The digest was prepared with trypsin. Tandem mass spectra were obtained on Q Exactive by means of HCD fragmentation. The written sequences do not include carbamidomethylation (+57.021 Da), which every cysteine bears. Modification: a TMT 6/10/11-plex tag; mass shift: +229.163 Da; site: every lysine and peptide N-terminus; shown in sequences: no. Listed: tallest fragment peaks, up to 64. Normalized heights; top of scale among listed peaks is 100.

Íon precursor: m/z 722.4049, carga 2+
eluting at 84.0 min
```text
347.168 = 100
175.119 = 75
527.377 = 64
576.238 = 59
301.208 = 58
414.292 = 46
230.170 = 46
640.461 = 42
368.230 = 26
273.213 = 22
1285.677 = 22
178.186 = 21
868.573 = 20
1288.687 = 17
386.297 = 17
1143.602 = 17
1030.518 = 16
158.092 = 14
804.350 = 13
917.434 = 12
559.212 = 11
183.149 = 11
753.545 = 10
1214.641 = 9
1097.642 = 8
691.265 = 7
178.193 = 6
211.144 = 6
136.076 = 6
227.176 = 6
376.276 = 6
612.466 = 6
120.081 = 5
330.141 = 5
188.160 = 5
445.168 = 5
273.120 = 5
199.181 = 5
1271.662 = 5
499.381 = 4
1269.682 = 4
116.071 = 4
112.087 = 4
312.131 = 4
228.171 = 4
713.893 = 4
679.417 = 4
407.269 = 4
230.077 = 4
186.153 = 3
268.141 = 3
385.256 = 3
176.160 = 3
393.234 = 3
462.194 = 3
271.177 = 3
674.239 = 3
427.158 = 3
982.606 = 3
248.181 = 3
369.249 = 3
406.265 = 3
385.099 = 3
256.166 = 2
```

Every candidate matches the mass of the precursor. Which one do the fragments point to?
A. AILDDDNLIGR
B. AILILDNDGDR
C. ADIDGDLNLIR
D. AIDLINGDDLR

Answer: B
Compare the matched b and y ions: 8 for A, 18 for B, 4 for C and 6 for D.

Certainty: 0.99
Identified fragments: 175.119 y1; 347.168 y3; 462.194 y4; 576.238 y5; 691.265 y6; 804.350 y7; 917.434 y8; 1030.518 y9; 1143.602 y10; 301.208 b1; 414.292 b2; 527.377 b3; 640.461 b4; 753.545 b5; 868.573 b6; 982.606 b7; 1097.642 b8; 1269.682 b10; 158.092 y1-17; 273.120 y2-17; 330.141 y3-17; 445.168 y4-17; 559.212 y5-17; 674.239 y6-17; 273.213 a1; 386.297 a2; 499.381 a3; 612.466 a4; 713.893 parent-17^2+; 199.181 internal-IL-28; 227.176 internal-IL; 230.077 internal-DN; 112.087 imm. R-17; 230.170 cleaved tag